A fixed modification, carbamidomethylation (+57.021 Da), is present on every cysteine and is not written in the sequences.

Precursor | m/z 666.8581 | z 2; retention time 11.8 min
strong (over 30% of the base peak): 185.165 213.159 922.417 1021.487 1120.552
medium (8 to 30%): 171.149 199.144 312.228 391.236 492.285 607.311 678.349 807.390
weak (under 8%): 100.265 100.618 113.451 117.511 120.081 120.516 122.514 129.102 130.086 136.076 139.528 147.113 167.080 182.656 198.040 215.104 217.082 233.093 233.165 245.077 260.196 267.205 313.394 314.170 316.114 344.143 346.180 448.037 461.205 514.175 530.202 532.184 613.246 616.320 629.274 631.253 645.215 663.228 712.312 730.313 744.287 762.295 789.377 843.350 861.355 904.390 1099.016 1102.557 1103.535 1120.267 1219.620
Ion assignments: 147.113: y1 +K; 260.196: y2 +L; 391.236: y3 +M; 492.285: y4 +T; 607.311: y5 +D; 678.349: y6 +A; 807.390: y7 +E; 922.417: y8 +D; 1021.487: y9 +V; 1120.552: y10 +V; 1219.620: y11 +V; 213.159: b2 +IV; 312.228: b3 +V; 129.102: y1-H2O; 130.086: y1-NH3; 789.377: y7-H2O; 1103.535: y10-NH3; 185.165: a2; 171.149: internal VV-CO; 199.144: internal VV; 215.104: internal VD; 217.082: internal DT; 233.093: internal TM; 245.077: internal DE; 314.170: internal VVD; 316.114: internal DEA; 344.143: internal VDE; 346.180: internal TML; 461.205: internal DTML
Best candidate: IVVVDEADTMLK - 99%
Modifications: none
Chemical formula: C58H101N13O20S
Calculated mass: 1331.7007 Da
Error: +0.7 ppm
Bond coverage: 11 of 11
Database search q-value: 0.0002
Observed mass: 1331.702 Da
Stretches of unproven order: none

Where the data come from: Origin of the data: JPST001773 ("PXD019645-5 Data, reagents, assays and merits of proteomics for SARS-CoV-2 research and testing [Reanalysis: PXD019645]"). Digested with trypsin. The measurements were made on Orbitrap Fusion Lumos.